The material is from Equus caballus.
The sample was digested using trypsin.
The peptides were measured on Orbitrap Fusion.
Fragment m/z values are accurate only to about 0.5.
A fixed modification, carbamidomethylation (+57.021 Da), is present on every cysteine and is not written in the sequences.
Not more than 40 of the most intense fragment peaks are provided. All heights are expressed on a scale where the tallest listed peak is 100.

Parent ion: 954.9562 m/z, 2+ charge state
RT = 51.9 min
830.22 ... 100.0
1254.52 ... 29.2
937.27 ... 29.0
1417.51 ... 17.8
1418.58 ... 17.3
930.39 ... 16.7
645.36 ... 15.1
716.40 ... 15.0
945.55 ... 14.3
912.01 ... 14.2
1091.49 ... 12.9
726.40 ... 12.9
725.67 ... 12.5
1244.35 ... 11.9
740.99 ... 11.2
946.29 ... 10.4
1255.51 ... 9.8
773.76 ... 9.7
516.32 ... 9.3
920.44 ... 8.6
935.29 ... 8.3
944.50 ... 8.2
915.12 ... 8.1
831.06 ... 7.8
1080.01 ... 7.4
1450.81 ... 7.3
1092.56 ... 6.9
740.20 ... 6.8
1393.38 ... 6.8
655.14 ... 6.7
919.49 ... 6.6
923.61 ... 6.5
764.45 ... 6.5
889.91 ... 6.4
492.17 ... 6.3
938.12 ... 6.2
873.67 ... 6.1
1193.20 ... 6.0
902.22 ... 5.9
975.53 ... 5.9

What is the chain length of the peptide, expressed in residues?
Number of residues: 15.

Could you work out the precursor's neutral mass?
1907.898 Da. Working: subtract the proton mass 1.00728 from the m/z, then multiply by 2.

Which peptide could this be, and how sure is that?
YSLQYYM(+15.99)DLAEELVR
Probability: 99%
Lower-ranked matches: none close

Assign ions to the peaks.
y4 at 516.32; y5 at 645.36; y6 at 716.40; y8 at 944.50; y9 at 1091.49; y10 at 1254.52; y11 at 1417.51; y13++ at 830.22; y14++ at 873.67; b4 at 492.17; b5 at 655.14; y12-H2O++ at 764.45; y9 isotope at 1092.56; y10 isotope at 1255.51; y11 isotope at 1418.58

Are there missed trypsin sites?
Zero missed sites.

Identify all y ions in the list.
y4, y5, y6, y8, y9, y10, y11, y13 and y14.

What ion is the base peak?
At m/z 830.22 the ion is y13++, which denotes the last 13 residues (LQYYMDLAEELVR), charge 2+.

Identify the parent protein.
Pyruvate carboxylase (PC, A0A5F5PVH8), residues 740 to 754.